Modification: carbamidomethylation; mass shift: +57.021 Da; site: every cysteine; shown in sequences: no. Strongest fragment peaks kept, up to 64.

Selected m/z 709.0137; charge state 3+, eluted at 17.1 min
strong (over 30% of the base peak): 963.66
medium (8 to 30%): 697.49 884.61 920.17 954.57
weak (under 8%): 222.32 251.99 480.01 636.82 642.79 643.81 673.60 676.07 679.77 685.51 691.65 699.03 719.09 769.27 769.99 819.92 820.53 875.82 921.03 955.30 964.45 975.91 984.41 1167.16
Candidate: AQSAETTSEFDREKLQER
Conf.: 0.99
PTMs: none
Formula: C87H141N27O35
Intensity explained: 70%
Bond coverage: 6 of 17
Observed mass: 2124.019 Da
Order not shown by the fragments: A1-Q2, S8-R18
Fragment ions: 642.79 y16^3, 719.09 y11^2, 769.27 y12^2, 819.92 y13^2, 884.61 y14^2, 920.17 y15^2, 954.57 y16-H2O^2, 963.66 y16^2

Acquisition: This one is from Trichococcus patagoniensis. Conditions of this sample: strain: DSM 18806T; material: cells; treatment: growth at 0 °C; extract: French press lysate, in-gel tryptic digest; fraction: gel slice b. The peptides result from digestion with trypsin. Peptides were fragmented with CID and the spectra were recorded on LTQ Orbitrap. Fragment masses are of low resolution, good to about 0.5 m/z.